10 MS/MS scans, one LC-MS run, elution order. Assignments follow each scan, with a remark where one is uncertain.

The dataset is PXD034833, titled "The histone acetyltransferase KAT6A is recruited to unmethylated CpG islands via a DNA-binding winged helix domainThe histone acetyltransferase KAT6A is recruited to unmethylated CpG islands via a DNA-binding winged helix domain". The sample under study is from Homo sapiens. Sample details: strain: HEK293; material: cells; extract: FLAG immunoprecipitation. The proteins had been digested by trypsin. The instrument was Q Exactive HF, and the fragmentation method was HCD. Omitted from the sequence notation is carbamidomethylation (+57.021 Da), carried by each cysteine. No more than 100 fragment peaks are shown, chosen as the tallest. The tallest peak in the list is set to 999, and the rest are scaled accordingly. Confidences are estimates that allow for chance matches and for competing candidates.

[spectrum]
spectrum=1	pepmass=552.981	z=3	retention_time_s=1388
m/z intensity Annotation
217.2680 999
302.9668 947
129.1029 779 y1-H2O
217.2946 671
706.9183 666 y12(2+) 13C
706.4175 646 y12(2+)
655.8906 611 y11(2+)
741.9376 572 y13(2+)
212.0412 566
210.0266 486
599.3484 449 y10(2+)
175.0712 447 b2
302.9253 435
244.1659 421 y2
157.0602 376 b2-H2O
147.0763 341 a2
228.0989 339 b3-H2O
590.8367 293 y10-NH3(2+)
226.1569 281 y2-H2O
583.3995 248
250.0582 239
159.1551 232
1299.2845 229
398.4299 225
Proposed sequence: SSATIQNETPKKKPK (probable)
Monoisotopic mass: 1655.9206 Da
Bond coverage: 5 of 14
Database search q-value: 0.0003
Species: Homo sapiens
Stretches of unproven order: Q6-K13, P14-K15

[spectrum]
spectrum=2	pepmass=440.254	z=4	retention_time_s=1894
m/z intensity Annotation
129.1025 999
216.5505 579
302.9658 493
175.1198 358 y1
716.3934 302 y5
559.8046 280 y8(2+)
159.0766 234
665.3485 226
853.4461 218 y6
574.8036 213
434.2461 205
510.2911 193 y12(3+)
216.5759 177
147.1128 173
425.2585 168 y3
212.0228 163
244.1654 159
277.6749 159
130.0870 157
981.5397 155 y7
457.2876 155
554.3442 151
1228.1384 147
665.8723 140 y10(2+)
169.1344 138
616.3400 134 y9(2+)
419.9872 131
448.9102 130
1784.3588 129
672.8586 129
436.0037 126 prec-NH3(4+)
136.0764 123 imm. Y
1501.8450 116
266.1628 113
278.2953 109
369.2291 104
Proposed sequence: KTPTVIHKHYQIHR (secure)
Monoisotopic mass: 1756.9849 Da
Bond coverage: 9 of 13
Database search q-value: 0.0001
Species: Homo sapiens
Stretches of unproven order: K1-T2, P3-T4, Y10-Q11, I12-H13

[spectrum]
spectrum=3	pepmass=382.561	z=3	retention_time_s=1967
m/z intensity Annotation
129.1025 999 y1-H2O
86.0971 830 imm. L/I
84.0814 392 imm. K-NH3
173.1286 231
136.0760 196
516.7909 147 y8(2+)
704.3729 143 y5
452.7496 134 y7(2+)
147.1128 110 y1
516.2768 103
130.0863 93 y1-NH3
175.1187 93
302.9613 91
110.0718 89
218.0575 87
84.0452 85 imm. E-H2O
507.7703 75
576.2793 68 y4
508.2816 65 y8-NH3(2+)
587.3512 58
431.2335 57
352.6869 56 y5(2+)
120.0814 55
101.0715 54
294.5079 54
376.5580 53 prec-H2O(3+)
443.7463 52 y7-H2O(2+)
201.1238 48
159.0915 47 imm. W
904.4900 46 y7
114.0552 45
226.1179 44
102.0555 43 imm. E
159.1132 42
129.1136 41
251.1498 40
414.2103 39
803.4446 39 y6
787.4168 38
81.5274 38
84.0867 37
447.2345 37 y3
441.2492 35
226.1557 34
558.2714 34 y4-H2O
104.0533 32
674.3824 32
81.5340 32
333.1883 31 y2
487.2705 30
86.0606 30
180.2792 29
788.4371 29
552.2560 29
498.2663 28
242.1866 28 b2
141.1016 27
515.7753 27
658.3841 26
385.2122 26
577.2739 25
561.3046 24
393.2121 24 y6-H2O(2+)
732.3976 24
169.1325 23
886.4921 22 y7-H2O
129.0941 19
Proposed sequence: LKTVKENWK (secure)
Monoisotopic mass: 1144.6604 Da
Bond coverage: 8 of 8
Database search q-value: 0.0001
Species: Homo sapiens
Stretches of unproven order: none

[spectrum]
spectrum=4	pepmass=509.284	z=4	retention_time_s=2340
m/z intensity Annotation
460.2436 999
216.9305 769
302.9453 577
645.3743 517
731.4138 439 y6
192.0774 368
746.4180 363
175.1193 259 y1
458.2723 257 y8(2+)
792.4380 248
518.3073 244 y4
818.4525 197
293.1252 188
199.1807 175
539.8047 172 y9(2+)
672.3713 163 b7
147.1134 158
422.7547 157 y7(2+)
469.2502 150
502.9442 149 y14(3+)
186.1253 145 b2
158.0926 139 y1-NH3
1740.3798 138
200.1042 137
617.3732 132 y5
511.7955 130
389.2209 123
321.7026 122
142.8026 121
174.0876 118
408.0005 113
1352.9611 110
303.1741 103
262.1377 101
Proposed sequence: GKKVDGSVNAYAINVSQKR (secure)
Monoisotopic mass: 2033.1018 Da
Bond coverage: 10 of 18
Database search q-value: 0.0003
Species: Homo sapiens
Stretches of unproven order: G1-K2, K3-D5, G6-S7, V8-A10, S16-K18

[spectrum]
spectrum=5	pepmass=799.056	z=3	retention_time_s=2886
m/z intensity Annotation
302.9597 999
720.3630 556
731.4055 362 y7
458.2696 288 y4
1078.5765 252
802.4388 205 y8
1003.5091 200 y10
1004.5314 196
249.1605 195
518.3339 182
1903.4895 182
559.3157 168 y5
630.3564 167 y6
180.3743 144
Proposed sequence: (pyro)-QKEAGLSQSHDDLSNATATPSVR (probable)
Monoisotopic mass: 2394.1411 Da
Bond coverage: 6 of 22
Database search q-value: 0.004
Species: Homo sapiens
Stretches of unproven order: Q1-L13, S14-N15, P20-R23

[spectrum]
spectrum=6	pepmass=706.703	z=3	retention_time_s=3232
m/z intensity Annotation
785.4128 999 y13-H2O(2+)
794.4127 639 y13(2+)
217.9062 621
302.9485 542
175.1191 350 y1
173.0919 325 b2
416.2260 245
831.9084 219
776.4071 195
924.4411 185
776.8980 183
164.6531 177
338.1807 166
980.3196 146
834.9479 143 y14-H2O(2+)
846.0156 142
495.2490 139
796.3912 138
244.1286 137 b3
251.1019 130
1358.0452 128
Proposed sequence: TAATSVPAYEPLDSLDRRR (uncertain)

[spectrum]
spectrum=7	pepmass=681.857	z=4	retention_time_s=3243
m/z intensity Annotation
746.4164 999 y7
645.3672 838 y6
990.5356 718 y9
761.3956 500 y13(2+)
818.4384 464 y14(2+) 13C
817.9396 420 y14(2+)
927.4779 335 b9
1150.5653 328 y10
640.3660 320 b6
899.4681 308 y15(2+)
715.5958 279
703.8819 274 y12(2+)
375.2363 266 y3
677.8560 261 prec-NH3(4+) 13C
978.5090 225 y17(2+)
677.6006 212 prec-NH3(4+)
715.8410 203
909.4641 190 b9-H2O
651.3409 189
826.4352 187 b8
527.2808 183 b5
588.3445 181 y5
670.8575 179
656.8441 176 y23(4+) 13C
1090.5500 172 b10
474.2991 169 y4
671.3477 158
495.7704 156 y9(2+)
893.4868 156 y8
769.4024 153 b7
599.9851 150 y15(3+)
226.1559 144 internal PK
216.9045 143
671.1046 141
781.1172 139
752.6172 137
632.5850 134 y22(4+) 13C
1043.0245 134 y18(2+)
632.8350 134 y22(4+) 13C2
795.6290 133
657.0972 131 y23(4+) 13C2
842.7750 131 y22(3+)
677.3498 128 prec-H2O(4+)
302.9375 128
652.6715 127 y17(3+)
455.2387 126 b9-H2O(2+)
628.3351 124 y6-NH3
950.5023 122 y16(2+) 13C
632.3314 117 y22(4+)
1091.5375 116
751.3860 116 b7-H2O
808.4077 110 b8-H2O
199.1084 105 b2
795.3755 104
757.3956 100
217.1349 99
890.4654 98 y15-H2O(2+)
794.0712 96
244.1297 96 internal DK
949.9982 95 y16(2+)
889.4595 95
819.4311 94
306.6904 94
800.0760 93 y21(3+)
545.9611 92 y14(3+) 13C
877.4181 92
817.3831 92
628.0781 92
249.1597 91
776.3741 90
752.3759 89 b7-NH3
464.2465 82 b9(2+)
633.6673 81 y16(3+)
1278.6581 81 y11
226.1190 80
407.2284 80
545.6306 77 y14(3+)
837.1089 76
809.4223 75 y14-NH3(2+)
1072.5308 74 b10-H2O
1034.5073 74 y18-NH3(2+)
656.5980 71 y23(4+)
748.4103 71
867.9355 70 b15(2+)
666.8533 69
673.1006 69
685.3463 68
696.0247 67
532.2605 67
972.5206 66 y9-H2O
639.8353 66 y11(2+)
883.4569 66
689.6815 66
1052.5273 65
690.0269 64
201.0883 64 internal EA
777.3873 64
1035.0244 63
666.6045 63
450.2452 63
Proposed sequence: TPKEAIEGTYIDKKCPFTGNVSIR (secure)
Monoisotopic mass: 2723.3953 Da
Bond coverage: 20 of 23
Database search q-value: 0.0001
Species: Homo sapiens
Stretches of unproven order: E4-A5, S22-R24

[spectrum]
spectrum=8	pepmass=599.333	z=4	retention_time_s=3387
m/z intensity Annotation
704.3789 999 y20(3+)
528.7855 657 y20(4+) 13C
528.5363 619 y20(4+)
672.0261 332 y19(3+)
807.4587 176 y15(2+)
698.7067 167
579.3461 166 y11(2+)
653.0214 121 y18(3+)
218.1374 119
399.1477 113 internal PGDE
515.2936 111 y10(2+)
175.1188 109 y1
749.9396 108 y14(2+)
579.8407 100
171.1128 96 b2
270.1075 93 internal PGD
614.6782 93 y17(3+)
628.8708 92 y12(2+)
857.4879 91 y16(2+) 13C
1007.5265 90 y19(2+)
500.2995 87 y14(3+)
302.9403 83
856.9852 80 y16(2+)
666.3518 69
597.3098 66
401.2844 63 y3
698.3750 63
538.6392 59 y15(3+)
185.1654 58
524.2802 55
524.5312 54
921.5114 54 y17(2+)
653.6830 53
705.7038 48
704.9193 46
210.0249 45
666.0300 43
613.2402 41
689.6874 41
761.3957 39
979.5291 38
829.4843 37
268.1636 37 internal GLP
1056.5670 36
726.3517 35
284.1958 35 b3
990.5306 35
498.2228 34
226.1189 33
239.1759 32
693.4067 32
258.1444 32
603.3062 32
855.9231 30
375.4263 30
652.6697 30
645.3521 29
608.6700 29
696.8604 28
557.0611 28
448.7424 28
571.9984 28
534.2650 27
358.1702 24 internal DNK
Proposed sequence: LGLPGDEVDNKVKGAAGRTDLLR (secure)
Monoisotopic mass: 2393.3027 Da
Bond coverage: 13 of 22
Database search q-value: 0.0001
Species: Homo sapiens
Stretches of unproven order: L1-G2, N10-K11, G14-D20

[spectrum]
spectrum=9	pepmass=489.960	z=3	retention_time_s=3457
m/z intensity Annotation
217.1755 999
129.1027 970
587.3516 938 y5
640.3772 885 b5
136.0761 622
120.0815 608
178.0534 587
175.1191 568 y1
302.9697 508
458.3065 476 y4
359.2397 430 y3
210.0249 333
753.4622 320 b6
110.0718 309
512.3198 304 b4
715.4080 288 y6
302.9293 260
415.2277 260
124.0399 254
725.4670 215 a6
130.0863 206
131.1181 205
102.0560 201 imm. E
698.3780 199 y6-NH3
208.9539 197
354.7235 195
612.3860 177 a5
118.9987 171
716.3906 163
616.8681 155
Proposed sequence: LRELQLQEVALR (secure)
Monoisotopic mass: 1466.8569 Da
Bond coverage: 7 of 11
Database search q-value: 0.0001
Species: Homo sapiens
Stretches of unproven order: L1-L4, A10-L11

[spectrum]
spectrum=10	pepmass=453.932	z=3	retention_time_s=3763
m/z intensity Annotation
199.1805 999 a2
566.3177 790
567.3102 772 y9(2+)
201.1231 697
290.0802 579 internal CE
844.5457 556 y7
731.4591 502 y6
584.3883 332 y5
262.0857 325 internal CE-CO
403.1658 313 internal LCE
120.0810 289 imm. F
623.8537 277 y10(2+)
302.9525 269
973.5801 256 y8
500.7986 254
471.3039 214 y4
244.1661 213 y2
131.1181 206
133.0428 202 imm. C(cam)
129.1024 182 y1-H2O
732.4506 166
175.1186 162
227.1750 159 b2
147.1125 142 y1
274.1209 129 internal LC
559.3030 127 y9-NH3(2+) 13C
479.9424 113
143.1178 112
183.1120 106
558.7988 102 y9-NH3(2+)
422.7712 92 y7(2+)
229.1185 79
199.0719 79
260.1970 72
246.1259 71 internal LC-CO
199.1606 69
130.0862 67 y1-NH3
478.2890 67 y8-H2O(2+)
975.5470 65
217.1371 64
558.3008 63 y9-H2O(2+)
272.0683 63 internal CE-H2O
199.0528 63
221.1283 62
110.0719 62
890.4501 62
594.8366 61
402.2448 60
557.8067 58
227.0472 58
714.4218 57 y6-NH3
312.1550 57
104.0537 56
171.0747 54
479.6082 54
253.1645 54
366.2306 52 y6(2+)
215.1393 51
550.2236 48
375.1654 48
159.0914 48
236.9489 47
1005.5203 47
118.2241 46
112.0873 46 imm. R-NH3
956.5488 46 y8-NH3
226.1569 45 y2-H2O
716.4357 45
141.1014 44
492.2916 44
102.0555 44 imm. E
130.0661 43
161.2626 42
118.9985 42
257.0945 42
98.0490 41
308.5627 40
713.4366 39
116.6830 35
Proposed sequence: LLCELFIRAPK (secure)
Monoisotopic mass: 1358.7744 Da
Bond coverage: 9 of 10
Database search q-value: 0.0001
Species: Homo sapiens
Stretches of unproven order: R8-A9